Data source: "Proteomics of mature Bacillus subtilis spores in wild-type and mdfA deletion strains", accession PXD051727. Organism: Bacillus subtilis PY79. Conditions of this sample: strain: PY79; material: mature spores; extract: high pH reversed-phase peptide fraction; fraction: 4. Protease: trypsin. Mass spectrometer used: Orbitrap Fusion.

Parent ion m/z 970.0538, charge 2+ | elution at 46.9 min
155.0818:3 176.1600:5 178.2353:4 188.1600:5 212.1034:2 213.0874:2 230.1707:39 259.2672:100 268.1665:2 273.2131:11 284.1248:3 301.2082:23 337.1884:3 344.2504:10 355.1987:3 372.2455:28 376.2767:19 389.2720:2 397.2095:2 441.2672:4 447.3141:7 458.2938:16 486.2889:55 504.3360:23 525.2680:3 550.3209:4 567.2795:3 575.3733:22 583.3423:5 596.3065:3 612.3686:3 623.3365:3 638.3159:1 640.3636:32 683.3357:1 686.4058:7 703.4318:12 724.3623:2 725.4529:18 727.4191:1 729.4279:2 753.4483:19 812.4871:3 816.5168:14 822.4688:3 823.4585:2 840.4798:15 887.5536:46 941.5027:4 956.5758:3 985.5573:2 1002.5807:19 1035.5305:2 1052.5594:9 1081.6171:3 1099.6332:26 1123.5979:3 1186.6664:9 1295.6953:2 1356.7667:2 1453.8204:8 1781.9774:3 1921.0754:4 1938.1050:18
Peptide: [TMT6plex]-AANPGISPN[Deamidated]ALQAGAK[TMT6plex]
Confidence: 99%
Also possible: none found
Modified residues: a TMT 6/10/11-plex tag on the N-terminus, deamidation on N9 and a TMT 6/10/11-plex tag on K16
Precursor error: -0.5 ppm
Share of listed intensity explained: 77%
Bond coverage: 15 of 15
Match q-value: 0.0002
Species: Bacillus subtilis
Marked peaks: PG internal 155.0818, NP internal 212.1034, PN[Deamidated] internal 213.0874, tag ion 230.1707, PGI internal 268.1665, a1+ 273.2131, PN[Deamidated]A internal 284.1248, b1+ 301.2082, a2+ 344.2504, PGIS internal 355.1987, b2+ 372.2455, y1+ 376.2767, PN[Deamidated]AL internal 397.2095, y2+ 447.3141, a3+ 458.2938, b3+ 486.2889, y3+ 504.3360, PN[Deamidated]ALQ internal 525.2680, y9++ 550.3209, PGISPN[Deamidated] internal 567.2795, y4+ 575.3733, b4+ 583.3423, PN[Deamidated]ALQA internal 596.3065, a5+ 612.3686, b5-NH3+ 623.3365, b5+ 640.3636, y5-NH3+ 686.4058, y5+ 703.4318, a6+ 725.4529, y13++ 727.4191, b6+ 753.4483, a7+ 812.4871, y6+ 816.5168, b7-H2O+ 822.4688, b7-NH3+ 823.4585, b7+ 840.4798, y7+ 887.5536, y8-NH3+ 985.5573, y8+ 1002.5807, b9-NH3+ 1035.5305, b9+ 1052.5594, y9+ 1099.6332, b10+ 1123.5979, y10+ 1186.6664, y12+ 1356.7667, y13+ 1453.8204